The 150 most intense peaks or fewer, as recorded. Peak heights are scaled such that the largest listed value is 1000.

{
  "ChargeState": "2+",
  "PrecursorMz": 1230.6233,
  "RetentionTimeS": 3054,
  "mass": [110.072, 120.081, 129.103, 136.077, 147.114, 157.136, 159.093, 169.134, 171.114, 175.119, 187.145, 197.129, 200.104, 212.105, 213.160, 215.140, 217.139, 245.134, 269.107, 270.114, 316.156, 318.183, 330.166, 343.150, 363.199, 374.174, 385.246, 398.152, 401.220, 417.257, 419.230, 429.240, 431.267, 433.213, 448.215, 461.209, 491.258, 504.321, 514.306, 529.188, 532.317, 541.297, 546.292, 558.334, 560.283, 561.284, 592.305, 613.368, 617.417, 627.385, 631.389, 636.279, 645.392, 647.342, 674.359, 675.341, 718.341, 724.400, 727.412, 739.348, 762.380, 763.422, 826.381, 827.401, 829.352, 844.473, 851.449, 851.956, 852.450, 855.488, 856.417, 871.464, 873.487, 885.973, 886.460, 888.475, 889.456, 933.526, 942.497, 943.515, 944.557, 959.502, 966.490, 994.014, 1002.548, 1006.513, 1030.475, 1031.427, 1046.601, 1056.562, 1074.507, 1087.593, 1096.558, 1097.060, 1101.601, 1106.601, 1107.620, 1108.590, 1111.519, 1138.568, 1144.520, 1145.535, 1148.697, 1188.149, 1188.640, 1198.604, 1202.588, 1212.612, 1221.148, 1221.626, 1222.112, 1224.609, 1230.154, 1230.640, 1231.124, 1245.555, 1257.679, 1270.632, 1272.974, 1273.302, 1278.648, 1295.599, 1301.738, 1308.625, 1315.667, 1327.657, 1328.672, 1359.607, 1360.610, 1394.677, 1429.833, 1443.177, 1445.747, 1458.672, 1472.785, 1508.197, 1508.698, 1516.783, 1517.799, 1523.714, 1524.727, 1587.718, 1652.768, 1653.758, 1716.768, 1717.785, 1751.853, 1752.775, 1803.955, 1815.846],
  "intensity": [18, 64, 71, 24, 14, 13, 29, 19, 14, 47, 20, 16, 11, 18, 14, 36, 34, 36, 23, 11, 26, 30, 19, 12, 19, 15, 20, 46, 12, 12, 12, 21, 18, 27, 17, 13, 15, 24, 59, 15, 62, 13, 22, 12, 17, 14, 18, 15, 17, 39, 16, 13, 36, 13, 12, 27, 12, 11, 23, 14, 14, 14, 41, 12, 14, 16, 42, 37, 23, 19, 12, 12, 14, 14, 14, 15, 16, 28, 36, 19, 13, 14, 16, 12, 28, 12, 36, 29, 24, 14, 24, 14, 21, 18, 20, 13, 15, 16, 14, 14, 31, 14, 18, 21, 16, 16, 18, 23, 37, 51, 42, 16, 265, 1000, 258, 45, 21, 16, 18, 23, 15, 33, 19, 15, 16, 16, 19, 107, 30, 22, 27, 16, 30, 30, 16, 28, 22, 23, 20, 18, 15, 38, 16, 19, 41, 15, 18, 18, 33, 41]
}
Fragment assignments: 175.119 [y1]; 363.199 [y3]; 491.258 [y4]; 592.305 [y5]; 739.348 [y6]; 826.381 [y7]; 1030.475 [y9]; 1144.520 [y10]; 1245.555 [y11]; 1359.607 [y12]; 1458.672 [y13]; 1587.718 [y14]; 1716.768 [y15]; 1815.846 [y16]; 215.140 [b2]; 385.246 [b4]; 532.317 [b5]; 645.392 [b6]; 1002.548 [b9]; 1101.601 [b10]; 762.380 [y7-CH4SO]; 1295.599 [y12-CH4SO]; 1394.677 [y13-CH4SO]; 1523.714 [y14-CH4SO]; 1652.768 [y15-CH4SO]; 197.129 [b2-H2O]; 514.306 [b5-H2O]; 627.385 [b6-H2O]; 855.488 [b8-H2O]; 187.145 [a2]; 504.321 [a5]; 1221.626 [parent-H2O++]; 1222.112 [parent-NH3++]; 318.183 [internal LGF]; 431.267 [internal LLGF]; 120.081 [imm. F]; 1360.610 [y12 M+1]; 1524.727 [y14-CH4SO M+1]; 1653.758 [y15-CH4SO M+1]; 1717.785 [y15 M+1]
Putative peptide: TLLGFIVEEVNTNGFSM[Oxidation]TQTSR, good
Mods: oxidation on M17; Monoisotopic mass: 2459.2002 Da; Explained intensity: 26%; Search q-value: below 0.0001; Protein: Conserved domain protein (DVU_1985, Q72AK7); Residues: 314-335; Taxon: Nitratidesulfovibrio vulgaris; Order not shown by the fragments: T1-L2, L3-G4, G14-F15, T20-S21

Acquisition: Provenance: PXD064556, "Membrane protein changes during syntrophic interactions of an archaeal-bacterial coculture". Organisms in this study: Nitratidesulfovibrio vulgaris str. Hildenborough and Methanococcus maripaludis S2. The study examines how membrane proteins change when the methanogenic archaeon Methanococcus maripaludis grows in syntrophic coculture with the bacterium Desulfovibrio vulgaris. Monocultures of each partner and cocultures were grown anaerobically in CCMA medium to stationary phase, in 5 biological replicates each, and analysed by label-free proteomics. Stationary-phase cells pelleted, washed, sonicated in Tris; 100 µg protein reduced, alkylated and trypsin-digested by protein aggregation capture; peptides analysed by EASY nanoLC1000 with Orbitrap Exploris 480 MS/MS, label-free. Experimental condition: material: whole cells; medium: CCMA medium, anaerobic, 37 °C; time: stationary phase. The enzyme used for digestion was trypsin. Instrument used: Orbitrap Exploris 480. Fragmentation used: HCD.